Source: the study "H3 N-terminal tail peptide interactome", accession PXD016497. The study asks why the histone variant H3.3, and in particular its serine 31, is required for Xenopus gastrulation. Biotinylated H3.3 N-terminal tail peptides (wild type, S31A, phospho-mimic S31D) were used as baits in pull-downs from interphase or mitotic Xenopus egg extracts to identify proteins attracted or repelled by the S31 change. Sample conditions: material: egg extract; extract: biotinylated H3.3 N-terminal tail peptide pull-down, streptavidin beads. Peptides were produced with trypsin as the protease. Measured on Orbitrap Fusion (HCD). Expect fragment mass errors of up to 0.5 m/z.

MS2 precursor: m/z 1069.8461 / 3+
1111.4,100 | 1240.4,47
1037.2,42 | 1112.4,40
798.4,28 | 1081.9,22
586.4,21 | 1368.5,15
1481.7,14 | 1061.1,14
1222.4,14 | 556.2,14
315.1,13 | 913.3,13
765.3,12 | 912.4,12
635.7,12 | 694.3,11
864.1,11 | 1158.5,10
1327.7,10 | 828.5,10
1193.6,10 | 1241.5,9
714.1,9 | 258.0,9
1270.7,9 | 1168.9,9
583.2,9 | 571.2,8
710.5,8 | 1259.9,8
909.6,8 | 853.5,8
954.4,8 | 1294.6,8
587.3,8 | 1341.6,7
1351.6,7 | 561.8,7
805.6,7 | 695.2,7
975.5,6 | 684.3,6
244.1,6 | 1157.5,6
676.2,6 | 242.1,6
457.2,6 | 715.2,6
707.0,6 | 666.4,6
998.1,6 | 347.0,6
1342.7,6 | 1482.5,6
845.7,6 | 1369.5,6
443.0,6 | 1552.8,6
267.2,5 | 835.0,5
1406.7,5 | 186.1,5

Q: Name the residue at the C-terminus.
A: The residue is arginine (R).

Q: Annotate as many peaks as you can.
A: y5 (583.2) | y6 +T (684.3) | y7 +N (798.4) | y8 +D (913.3) | y10 +PT (1111.4) | y10^2 (556.2) | y11 +E (1240.4) | y12 +Q (1368.5) | y13 +L (1481.7) | y14 +A (1552.8) | y23^2 (1222.4) | b2 +EH (267.2) | b6 (694.3) | b7 +A (765.3) | b8 +F (912.4) | b11 +STG (1157.5) | b12 +L (1270.7) | b12^2 (635.7) | b13 +A (1341.6) | b14^2 +A (707.0) | b16^2 +NE (828.5) | b17^2 +A (864.1) | y2-18 (244.1) | y3-18 (315.1) | y12-17 (1351.6) | b19-18^2 (975.5) | b6+i (695.2) | y10+i (1112.4) | y11+i (1241.5) | b13+i (1342.7) | y12+i (1369.5) | y13+i (1482.5)

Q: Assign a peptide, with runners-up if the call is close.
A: EHVQTVAFSTGLAANEALQEPTDNTYSASR
Chance of being right: 0.99